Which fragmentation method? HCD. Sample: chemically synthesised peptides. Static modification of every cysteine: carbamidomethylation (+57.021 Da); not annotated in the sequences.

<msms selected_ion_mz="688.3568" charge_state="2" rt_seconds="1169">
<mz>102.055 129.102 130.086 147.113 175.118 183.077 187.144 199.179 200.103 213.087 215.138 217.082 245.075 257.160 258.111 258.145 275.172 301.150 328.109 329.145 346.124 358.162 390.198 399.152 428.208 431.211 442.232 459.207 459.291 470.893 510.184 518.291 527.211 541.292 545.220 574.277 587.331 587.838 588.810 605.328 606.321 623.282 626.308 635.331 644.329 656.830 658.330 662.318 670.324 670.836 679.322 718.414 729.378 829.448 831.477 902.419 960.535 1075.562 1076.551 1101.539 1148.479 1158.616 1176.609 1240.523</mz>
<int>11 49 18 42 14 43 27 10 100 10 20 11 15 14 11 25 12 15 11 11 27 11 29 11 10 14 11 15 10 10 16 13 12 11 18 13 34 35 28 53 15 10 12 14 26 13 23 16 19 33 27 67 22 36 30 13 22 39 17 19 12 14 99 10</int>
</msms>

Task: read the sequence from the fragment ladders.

The precursor at m/z 688.3568, charge 2+, has a neutral mass of 1374.699 Da.

Start at 19.018 (water plus a proton) and follow the y series from the C-terminus:
y1 147.113: +128.095 = K
y2 275.172: +128.059 = Q
y3 390.198: +115.026 = D
y4 518.291: +128.093 = K
y5 605.328: +87.037 = S
y6 718.414: +113.086 = L/I
y8 960.535: +242.121 = possibly E + L/I, or K + N, or N + Q
y9 1075.562: +115.027 = D
y10 1176.609: +101.047 = T
The last y ion falls 199.10 short of MH+, which corresponds to possibly A + Q

b series, N-terminal end first, starting from the mass of a proton (1.007):
b2 200.103: +199.096 = possibly A + Q
b3 301.150: +101.047 = T
b5 545.220: +244.070 = possibly D + E, or M(+15.99) + P
b? 1101.539: +556.319 = residues left unassigned
Beyond the last b ion, up to the whole peptide (MH+, less water): 256.16 = possibly K + Q

From b 545.220, y 960.535 and the neutral mass: 129.04 = E
From b 545.220, y 718.414 and the neutral mass: 113.08 = L/I

Sequence with mass gaps: <199.096>TDELLSKDQK. I and L are not distinguished.

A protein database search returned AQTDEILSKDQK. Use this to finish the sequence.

199.096: AQ, 199.096 by calculation
The peptide's calculated mass is 1374.699 Da.

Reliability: 0.99
Ions assigned: imm E = 102.055 | y1-H2O = 129.102 | y1-NH3 = 130.086 | y1 = 147.113 | b2-NH3 = 183.077 | b2 = 200.103 | internal TD = 217.082 | internal DE = 245.075 | y2-H2O = 257.160 | y2-NH3 = 258.145 | y2 = 275.172 | b3 = 301.150 | internal TDE = 346.124 | internal DEI = 358.162 | y3 = 390.198 | b4-NH3 = 399.152 | internal TDEI = 459.207 | y4 = 518.291 | b5-H2O = 527.211 | b5 = 545.220 | y10^2 = 588.810 | y5 = 605.328 | y11-NH3^2 = 644.329 | y6 = 718.414 | y8 = 960.535 | y9 = 1075.562 | b10 = 1101.539 | y10 = 1176.609